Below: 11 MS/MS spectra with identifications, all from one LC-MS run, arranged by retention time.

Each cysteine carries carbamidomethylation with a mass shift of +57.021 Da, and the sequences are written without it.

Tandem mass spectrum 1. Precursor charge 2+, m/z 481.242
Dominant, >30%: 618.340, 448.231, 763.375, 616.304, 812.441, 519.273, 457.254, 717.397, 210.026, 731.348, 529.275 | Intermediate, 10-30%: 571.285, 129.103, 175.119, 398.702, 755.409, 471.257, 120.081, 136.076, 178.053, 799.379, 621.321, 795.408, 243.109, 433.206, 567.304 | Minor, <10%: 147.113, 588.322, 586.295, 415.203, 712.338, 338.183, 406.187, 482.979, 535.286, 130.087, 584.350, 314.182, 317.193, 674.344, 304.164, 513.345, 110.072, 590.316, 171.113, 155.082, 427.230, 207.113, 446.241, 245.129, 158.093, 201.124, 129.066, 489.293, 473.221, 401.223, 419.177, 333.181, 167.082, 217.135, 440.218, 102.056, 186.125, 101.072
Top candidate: TPFSPDAAR
Estimated confidence: 99%
Molecular formula: C42H64N12O14
Calculated mass: 960.4665 Da
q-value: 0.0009
Stretches of unproven order: T1-P2, P5-D6
Interpreted peaks:
763.375 → y7
616.304 → y6
529.275 → y5
175.119 → y1
120.081 → Imm-F
433.206 → b4
415.203 → b4-18
317.193 → y3
171.113 → a2
158.093 → y1-17
Further peaks fit a co-eluting peptide: GANVVLACR, 2+, precursor 480.26. Ions: b2 129.066, b3 243.109, y3 406.187, y4 519.273, y5 618.340

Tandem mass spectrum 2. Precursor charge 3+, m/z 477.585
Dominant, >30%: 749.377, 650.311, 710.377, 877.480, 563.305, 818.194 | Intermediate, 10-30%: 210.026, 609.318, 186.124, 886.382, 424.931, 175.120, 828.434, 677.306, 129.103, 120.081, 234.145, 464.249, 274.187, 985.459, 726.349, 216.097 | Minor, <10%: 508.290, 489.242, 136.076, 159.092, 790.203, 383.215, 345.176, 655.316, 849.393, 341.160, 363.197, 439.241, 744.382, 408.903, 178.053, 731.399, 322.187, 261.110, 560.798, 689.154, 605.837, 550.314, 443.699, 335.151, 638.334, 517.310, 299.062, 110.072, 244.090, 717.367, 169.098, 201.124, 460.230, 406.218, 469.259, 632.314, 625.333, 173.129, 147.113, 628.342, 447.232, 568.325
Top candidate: NVPGWKVGESTTR
Estimated confidence: 99%
Molecular formula: C62H99N19O20
Calculated mass: 1429.7314 Da
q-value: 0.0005
Stretches of unproven order: N1-V2, G4-W5, G8-E9, S10-T12
Interpreted peaks:
749.377 → y7
650.311 → y6
877.480 → y8
609.318 → y11^2
186.124 → a2
175.120 → y1
464.249 → y4
159.092 → Imm-W
341.160 → internal-PGW
439.241 → y8^2
560.798 → y10^2
469.259 → internal-PGWK
568.325 → internal-PGWKV

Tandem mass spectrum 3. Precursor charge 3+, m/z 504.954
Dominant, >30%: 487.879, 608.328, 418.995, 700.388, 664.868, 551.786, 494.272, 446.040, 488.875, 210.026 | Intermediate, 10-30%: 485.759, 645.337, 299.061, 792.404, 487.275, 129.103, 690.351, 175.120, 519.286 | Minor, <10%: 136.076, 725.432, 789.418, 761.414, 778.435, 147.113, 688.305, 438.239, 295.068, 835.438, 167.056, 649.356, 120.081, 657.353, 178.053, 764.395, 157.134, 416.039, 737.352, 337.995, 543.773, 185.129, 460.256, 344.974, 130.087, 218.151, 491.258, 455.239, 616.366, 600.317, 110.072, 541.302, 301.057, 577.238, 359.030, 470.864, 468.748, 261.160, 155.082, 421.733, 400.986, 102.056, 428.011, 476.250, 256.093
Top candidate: LAILDQAAKERER
Estimated confidence: 99%
Molecular formula: C64H113N21O21
Calculated mass: 1511.8420 Da
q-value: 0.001
Stretches of unproven order: Q6-E12
Interpreted peaks:
608.328 → y10^2
700.388 → y12^2
664.868 → y11^2
551.786 → y9^2
494.272 → y8^2
485.759 → y8-17^2
175.120 → y1
157.134 → a2
185.129 → b2
421.733 → y7-17^2
102.056 → Imm-E

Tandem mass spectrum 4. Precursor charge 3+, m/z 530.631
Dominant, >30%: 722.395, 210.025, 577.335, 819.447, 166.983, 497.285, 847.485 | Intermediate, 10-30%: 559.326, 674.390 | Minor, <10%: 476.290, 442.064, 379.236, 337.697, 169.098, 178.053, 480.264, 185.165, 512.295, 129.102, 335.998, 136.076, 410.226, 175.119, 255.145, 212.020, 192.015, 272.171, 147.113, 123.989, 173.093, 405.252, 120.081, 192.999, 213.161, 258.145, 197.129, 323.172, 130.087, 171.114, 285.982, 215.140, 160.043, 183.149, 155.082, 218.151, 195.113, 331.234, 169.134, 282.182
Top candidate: TPPPLAPPPPQPQPR
Estimated confidence: 99%
Molecular formula: C74H116N20O19
Calculated mass: 1588.8726 Da
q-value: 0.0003
Stretches of unproven order: T1-A6, P10-Q11, P12-Q13
Interpreted peaks:
722.395 → y6
577.335 → b6
819.447 → y7
497.285 → y4
559.326 → b6-18
674.390 → b7
476.290 → internal-PPPLA
379.236 → internal-PPLA
169.098 → internal-AP
410.226 → y7^2
175.119 → y1
255.145 → y2-17
272.171 → y2
405.252 → internal-PPPL
323.172 → internal-PPQ
171.114 → a2
195.113 → internal-PP
282.182 → internal-PLA

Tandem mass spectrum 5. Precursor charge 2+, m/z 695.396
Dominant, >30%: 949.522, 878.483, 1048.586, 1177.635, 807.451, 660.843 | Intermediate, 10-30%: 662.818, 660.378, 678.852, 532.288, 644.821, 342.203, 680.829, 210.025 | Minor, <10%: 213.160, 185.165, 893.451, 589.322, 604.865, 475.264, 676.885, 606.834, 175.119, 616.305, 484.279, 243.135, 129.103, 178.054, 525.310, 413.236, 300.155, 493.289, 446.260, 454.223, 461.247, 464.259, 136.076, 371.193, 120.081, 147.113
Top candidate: VLEVAAFKATANR
Estimated confidence: 99%
Molecular formula: C62H104N18O18
Calculated mass: 1388.7776 Da
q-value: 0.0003
Stretches of unproven order: V1-L2, T10-N12
Interpreted peaks:
949.522 → y9
878.483 → y8
1048.586 → y10
1177.635 → y11
807.451 → y7
660.378 → y6
532.288 → y5
342.203 → b3
213.160 → b2
185.165 → a2
589.322 → y11^2
475.264 → y9^2
175.119 → y1
243.135 → internal-LE
300.155 → internal-EVA
461.247 → y4
371.193 → internal-EVAA
120.081 → Imm-F

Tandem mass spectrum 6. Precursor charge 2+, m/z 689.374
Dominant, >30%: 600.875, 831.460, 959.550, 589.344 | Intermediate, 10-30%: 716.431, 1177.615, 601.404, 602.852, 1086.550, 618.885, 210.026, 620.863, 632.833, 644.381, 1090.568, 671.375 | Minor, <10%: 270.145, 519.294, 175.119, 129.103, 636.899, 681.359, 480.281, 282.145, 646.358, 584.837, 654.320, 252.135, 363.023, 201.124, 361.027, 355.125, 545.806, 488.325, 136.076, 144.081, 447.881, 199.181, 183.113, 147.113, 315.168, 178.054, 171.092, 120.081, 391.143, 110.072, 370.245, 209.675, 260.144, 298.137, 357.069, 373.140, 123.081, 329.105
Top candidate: LSSMKDDLTVLR
Estimated confidence: 99%
Molecular formula: C58H104N16O20S
Calculated mass: 1376.7334 Da
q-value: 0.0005
Stretches of unproven order: T9-L11
Interpreted peaks:
831.460 → y7
959.550 → y8
716.431 → y6
601.404 → y5
632.833 → y11^2
270.145 → b3-18
175.119 → y1
480.281 → y8^2
201.124 → b2
545.806 → y9^2
488.325 → y4
183.113 → b2-18
370.245 → y3-17
260.144 → internal-MK

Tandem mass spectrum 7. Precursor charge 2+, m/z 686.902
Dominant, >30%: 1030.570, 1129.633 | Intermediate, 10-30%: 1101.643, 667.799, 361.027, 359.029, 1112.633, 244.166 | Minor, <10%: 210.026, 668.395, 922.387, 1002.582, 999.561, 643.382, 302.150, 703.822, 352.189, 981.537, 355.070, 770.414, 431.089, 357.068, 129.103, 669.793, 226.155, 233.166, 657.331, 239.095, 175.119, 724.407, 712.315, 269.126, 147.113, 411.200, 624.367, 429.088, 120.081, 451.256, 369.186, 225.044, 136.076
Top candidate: FLLSNRVAEVPK
Estimated confidence: 90%
Molecular formula: C63H105N17O17
Calculated mass: 1371.7874 Da
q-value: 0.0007
Stretches of unproven order: F1-L3, S4-E9
Interpreted peaks:
1030.570 → b9
1129.633 → b10
1101.643 → a10
244.166 → y2
1002.582 → a9
999.561 → y9
129.103 → y1-18
226.155 → y2-18
233.166 → a2
147.113 → y1
624.367 → y6-18
120.081 → Imm-F

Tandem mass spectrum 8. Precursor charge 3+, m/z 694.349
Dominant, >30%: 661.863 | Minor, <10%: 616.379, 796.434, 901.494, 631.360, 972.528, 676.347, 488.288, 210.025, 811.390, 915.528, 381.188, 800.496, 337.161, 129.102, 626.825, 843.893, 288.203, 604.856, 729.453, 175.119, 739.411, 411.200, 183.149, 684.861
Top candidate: GKPIM[+15.9949]TDEDYDALKAELR
Estimated confidence: 90%
Molecular formula: C89H145N23O32S
Calculated mass: 2080.0147 Da
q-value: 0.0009
Stretches of unproven order: G1-Y10, A15-E16
Interpreted peaks:
616.379 → y5
488.288 → y4
915.528 → y8
800.496 → y7
288.203 → y2
729.453 → y6
175.119 → y1

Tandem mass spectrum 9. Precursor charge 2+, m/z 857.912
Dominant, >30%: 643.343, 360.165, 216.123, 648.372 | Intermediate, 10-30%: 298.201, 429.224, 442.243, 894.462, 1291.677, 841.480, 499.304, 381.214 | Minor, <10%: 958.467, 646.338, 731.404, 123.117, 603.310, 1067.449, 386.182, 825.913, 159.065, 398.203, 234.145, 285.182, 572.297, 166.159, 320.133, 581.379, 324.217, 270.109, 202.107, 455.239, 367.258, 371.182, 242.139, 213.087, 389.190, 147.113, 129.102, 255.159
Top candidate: [-17.0265]-QFTPDGKYM[+15.9949]PGIFSK
Estimated confidence: 90%
Molecular formula: C80H115N17O23S
Calculated mass: 1713.8072 Da
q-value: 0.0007
Stretches of unproven order: Q1-D5, G6-K7, P10-I12
Interpreted peaks:
648.372 → y6
1291.677 → y12-64
381.214 → y3
958.467 → y8
731.404 → y7-64
1067.449 → b9
825.913 → parent-64^2
398.203 → y7^2
234.145 → y2
572.297 → y10^2
147.113 → y1
129.102 → y1-18

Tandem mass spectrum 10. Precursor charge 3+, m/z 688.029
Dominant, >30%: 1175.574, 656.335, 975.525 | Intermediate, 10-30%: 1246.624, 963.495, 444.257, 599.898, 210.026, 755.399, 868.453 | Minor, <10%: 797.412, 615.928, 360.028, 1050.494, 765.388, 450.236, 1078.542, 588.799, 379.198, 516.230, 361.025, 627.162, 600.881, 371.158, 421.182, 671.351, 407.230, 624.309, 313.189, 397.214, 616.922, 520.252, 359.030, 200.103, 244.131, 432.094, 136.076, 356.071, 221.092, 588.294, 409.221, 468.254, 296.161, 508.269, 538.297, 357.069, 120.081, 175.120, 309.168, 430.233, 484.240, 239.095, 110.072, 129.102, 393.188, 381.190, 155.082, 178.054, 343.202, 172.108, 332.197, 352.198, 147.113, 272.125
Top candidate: QALTAAFLAPDAHVPDTPAR
Estimated confidence: 99%
Molecular formula: C92H144N26O28
Calculated mass: 2061.0643 Da
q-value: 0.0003
Stretches of unproven order: Q1-A2, T4-L8, A12-H13, P15-D16, P18-A19
Interpreted peaks:
1175.574 → y11
656.335 → y6
1246.624 → y12
963.495 → y9
444.257 → y4
755.399 → y7
1078.542 → y10
421.182 → internal-PDAH
671.351 → y13-18^2
313.189 → b3
397.214 → b4-17
520.252 → internal-PDAHV
200.103 → b2
244.131 → internal-TAA
588.294 → y11^2
468.254 → b5-17
296.161 → b3-17
538.297 → b6-18
120.081 → Imm-F
175.120 → y1
110.072 → Imm-H
172.108 → y3^2
332.197 → internal-AFL

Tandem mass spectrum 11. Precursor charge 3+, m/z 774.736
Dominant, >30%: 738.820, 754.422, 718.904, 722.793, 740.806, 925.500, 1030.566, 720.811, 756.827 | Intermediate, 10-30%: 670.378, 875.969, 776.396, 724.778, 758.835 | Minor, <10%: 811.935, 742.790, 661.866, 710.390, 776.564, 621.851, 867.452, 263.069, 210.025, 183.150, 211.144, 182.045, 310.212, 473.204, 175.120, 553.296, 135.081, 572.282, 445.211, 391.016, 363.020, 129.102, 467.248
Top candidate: DM[+15.9949]PIVQDAPPPGGFPTIRIER
Estimated confidence: 90%
Molecular formula: C103H164N28O31S
Calculated mass: 2321.1838 Da
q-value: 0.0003
Stretches of unproven order: D1-M2, P3-I4, P11-E20
Interpreted peaks:
754.422 → y14^2
718.904 → y13^2
925.500 → y17^2
1030.566 → y19^2
670.378 → y12^2
875.969 → y16^2
811.935 → y15^2
661.866 → y12-17^2
710.390 → y13-17^2
621.851 → y11^2
867.452 → y16-17^2
263.069 → b2
183.150 → internal-PI-28
211.144 → internal-PI
310.212 → internal-PIV
473.204 → b4
175.120 → y1
553.296 → internal-PIVQD
445.211 → a4

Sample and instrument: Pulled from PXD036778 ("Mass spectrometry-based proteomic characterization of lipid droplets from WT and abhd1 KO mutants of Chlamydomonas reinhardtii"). The sample originates from Chlamydomonas reinhardtii. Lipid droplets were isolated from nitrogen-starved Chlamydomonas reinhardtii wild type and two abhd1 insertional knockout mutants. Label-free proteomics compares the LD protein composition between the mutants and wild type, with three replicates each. Recorded for this sample: material: isolated lipid droplets; treatment: nitrogen starvation; genotype: wild type. Peptides were produced with trypsin as the protease. Run on Q Exactive HF.